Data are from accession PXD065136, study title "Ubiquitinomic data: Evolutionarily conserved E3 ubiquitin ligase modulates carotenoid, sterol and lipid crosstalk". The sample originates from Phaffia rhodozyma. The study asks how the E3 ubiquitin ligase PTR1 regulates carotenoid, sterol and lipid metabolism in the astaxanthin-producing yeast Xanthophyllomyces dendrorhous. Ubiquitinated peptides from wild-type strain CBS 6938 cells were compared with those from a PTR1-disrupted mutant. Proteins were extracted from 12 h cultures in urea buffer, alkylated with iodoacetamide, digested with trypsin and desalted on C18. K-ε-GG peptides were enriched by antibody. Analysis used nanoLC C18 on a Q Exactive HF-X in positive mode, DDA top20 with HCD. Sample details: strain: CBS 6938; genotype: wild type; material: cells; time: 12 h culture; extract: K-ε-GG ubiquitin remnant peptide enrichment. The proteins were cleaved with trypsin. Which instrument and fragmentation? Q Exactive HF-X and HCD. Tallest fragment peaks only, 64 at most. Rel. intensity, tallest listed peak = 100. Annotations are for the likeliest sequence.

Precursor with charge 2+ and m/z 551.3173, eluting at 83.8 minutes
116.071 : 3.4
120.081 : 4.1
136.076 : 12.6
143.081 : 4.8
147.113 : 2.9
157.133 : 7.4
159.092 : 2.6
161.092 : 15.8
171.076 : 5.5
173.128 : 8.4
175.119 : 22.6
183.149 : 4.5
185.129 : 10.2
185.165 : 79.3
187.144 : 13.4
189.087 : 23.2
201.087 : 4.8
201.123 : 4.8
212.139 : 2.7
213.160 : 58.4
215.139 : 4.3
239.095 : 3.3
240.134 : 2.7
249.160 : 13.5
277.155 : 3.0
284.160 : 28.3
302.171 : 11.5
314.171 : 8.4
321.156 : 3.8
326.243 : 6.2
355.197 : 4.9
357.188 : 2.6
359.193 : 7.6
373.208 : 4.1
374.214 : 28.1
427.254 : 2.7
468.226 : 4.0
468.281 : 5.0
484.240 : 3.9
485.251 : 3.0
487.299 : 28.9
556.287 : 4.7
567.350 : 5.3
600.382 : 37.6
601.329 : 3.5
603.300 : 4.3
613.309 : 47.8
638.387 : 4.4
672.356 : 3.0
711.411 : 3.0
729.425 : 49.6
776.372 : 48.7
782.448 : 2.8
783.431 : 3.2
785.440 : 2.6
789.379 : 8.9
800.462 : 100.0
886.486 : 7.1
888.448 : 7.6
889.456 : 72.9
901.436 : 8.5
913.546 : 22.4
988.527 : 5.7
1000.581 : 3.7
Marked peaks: y7 800.462 | y6 729.425 | y5 600.382 | y4 487.299 | b3-H2O 284.160 | y3 374.214 | b2 189.087 | y1 175.119 | y8 913.546 | a2 161.092 | b3 302.171 | int. IA 185.129 | int. IAE 314.171 | int. SI-CO 173.128 | int. IA-CO 157.133 | b2-H2O 171.076 | b4-H2O 355.197 | int. SI 201.123 | int. AE 201.087 | b4 373.208 | b5-H2O 484.240 | y9 1000.581 | y7-NH3 783.431 | y6-H2O 711.411 | y7-H2O 782.448 | int. IAEL 427.254 | y3-NH3 357.188
ID: TSIAELLAQR
Estimated confidence: 99%
Other contenders: -
Elemental formula: C47H84N14O16 | Source protein: Heat shock protein (A0A0F7SVV0) | Residues the ladder does not order: A8-Q9